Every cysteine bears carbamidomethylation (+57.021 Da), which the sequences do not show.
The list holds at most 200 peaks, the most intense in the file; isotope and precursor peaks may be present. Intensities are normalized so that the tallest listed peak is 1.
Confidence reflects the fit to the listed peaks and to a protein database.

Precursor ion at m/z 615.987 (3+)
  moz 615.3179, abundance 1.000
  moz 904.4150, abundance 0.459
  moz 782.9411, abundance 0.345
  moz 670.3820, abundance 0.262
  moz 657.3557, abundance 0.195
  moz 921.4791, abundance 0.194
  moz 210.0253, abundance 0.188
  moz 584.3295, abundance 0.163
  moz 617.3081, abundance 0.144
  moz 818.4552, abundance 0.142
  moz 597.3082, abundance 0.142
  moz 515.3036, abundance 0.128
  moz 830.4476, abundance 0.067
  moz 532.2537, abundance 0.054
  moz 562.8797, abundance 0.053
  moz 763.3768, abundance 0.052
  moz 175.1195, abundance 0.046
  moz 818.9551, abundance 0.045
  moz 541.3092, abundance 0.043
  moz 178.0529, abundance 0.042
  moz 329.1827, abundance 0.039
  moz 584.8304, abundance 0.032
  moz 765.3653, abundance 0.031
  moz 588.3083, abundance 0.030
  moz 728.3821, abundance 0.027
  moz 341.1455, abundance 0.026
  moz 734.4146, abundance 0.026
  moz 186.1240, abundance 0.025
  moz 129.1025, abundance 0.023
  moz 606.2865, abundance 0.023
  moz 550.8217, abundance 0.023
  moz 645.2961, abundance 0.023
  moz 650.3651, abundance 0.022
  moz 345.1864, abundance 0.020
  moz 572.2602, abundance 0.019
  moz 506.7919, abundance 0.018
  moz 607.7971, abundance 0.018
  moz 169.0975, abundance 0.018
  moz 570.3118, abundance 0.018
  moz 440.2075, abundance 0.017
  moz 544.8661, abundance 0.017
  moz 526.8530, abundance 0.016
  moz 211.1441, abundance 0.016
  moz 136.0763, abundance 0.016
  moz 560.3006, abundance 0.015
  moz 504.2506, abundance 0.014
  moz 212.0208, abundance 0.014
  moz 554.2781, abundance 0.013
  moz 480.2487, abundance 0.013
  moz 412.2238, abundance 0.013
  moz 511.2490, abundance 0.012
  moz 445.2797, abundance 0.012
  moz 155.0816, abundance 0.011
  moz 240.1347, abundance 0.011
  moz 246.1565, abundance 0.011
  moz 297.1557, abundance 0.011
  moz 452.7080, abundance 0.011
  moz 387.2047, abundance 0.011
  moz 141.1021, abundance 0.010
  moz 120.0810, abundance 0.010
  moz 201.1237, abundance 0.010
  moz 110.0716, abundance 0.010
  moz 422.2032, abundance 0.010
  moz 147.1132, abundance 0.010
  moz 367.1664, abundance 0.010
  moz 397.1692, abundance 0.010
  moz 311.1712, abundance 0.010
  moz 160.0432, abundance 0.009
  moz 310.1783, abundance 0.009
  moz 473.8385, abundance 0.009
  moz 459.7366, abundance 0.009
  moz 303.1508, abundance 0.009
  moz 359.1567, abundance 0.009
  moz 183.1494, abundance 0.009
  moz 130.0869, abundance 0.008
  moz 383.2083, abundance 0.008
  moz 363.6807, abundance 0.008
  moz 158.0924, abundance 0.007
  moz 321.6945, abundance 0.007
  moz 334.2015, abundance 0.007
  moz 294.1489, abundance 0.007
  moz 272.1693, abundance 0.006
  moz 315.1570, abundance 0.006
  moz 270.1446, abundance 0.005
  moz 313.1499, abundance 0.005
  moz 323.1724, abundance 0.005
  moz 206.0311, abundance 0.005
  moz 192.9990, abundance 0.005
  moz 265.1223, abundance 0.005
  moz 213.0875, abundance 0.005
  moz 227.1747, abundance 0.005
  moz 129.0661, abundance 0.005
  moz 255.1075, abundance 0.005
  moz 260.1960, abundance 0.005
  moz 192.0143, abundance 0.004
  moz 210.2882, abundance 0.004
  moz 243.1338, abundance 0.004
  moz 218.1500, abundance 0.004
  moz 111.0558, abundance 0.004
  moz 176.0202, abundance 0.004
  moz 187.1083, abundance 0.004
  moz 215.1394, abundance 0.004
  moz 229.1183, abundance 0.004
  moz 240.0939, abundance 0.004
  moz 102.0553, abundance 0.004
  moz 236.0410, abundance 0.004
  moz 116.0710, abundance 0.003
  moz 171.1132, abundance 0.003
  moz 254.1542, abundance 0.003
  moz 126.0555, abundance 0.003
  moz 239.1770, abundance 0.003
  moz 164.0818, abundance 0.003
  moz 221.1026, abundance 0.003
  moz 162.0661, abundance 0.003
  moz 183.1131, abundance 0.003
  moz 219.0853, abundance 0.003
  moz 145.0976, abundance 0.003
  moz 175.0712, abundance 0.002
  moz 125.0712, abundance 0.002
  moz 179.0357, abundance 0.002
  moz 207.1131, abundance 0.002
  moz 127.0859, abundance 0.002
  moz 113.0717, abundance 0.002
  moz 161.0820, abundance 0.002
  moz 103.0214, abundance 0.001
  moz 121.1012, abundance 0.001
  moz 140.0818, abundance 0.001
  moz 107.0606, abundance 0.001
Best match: STRYPPSDITAPDGAVAK (probable, 90%)
Mods: none | Intensity explained: 20% | From protein: Ubiquinol oxidase (CHLRE_03g172500v5, A8IEF7) | Residues: 96-113 | Measured neutral mass: 1844.939 Da | Residues whose order the peaks leave open: S1-R3, Y4-P5, P6-D8, I9-T10, G14-A15
Peaks accounted for: 147.1132 [y1] | 218.1500 [y2] | 445.2797 [y5] | 560.3006 [y6] | 657.3557 [y7] | 329.1827 [y7(2+)] | 728.3821 [y8] | 345.1864 [b3] | 303.1508 [b5(2+)] | 904.4150 [b8] | 452.7080 [b8(2+)] | 765.3653 [b15(2+)] | 129.1025 [y1-H2O] | 130.0869 [y1-NH3] | 201.1237 [y2-NH3] | 294.1489 [b5-H2O(2+)] | 270.1446 [int TAP] | 341.1455 [int APDG] | 397.1692 [int PPSD] | 511.2490 [int PDGAVA] | 136.0763 [imm(Y)]

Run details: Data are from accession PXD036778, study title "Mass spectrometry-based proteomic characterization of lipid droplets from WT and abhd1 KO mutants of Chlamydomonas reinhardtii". Species sampled: Chlamydomonas reinhardtii. Recorded for this sample: material: isolated lipid droplets; treatment: nitrogen starvation; genotype: abhd1-1 knockout. Peptides were produced with trypsin as the protease. The mass spectrometer was Q Exactive HF.